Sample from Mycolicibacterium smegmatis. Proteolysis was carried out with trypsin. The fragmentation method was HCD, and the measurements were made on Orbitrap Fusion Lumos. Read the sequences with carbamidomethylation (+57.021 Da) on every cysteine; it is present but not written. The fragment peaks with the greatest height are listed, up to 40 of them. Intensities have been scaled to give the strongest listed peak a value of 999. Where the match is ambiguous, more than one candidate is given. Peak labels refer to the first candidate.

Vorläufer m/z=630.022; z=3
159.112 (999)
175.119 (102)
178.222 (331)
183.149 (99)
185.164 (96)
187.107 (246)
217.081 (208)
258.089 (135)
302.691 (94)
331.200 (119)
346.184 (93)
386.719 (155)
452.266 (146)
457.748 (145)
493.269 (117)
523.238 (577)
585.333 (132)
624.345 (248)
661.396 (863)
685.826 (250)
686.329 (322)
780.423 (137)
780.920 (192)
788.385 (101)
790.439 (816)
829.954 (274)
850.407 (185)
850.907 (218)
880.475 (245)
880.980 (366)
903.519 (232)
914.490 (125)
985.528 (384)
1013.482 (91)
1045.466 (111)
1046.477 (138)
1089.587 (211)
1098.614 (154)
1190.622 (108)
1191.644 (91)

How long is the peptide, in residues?
18 amino acid residues.

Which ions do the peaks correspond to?
y1 +R at 175.119 | y5++ at 302.691 | y6 +G at 661.396 | y6++ at 331.200 | y7 +E at 790.439 | y8 +L at 903.519 | y8++ at 452.266 | y10 +DA at 1089.587 | y11 +T at 1190.622 | y15++ at 780.423 | y16++ +V at 829.954 | y17++ +T at 880.475 | b6 at 585.333 | b9 +LTD at 914.490 | b9++ at 457.748 | b10 +A at 985.528 | b10++ at 493.269 | b11 +L at 1098.614 | y7-H2O++ at 386.719 | precursor-NH3+++ at 624.345 | internal TD at 217.081 | y15++ M+1 at 780.920 | y17++ M+1 at 880.980

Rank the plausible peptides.
KTVAANLTDALEGSTLKR
Match confidence: confident
Runners-up: none

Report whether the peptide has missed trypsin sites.
No cut occurred after K1 and K17, so the count is 2.

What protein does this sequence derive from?
Cytochrome bc1 complex Rieske iron-sulfur subunit (qcrA, I7GD61), residues 175 to 192; number of other genes with the same peptide: 1.

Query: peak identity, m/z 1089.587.
m/z 1089.587 is labelled y10, which refers to the last 10 residues (DALEGSTLKR), charge 1+.

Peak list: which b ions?
b6, b9, b10 and b11.